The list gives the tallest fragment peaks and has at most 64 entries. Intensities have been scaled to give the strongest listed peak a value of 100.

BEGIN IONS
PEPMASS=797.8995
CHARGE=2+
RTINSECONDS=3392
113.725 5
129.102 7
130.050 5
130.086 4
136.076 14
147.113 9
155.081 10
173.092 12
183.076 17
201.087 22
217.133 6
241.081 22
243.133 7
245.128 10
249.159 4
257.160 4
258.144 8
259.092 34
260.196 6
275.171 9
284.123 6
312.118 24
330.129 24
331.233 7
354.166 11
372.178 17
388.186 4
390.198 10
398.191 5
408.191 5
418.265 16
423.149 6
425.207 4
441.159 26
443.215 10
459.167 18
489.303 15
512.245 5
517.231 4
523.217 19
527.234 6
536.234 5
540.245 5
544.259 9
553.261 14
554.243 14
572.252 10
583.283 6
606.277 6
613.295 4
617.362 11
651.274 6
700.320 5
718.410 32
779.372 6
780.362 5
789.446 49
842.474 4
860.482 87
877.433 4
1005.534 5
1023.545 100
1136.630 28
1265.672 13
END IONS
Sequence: EAEELYAATQASALK (prob. 99%)
Mods: none | Chemical formula: C69H111N17O26 | Error: -2.6 ppm | Share of listed intensity explained: 77% | Cleavages seen: 13 of 14 | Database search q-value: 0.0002 | Precursor neutral mass: 1593.784 Da
Peak identities: [(129.102, "y1-H2O"), (130.086, "y1-NH3"), (136.076, "Imm-Y"), (147.113, "y1"), (173.092, "a2"), (183.076, "b2-H2O"), (201.087, "b2"), (241.081, "internal EE-H2O"), (243.133, "internal EL"), (259.092, "internal EE"), (260.196, "y2"), (312.118, "b3-H2O"), (330.129, "b3"), (331.233, "y3"), (354.166, "internal EEL-H2O"), (372.178, "internal EEL"), (418.265, "y4"), (441.159, "b4-H2O"), (443.215, "internal AEEL"), (459.167, "b4"), (489.303, "y5"), (544.259, "a5"), (554.243, "b5-H2O"), (572.252, "b5"), (617.362, "y6"), (718.410, "y7"), (789.446, "y8"), (842.474, "y9-H2O"), (860.482, "y9"), (1005.534, "y10-H2O"), (1023.545, "y10"), (1136.630, "y11"), (1265.672, "y12")]

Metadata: The sample was taken from Segatella baroniae B14. Conditions of this sample: strain: B14; material: cells; medium: M2-B. Protein digestion was performed with trypsin. Fragmentation was carried out by HCD, with Q Exactive HF as the instrument.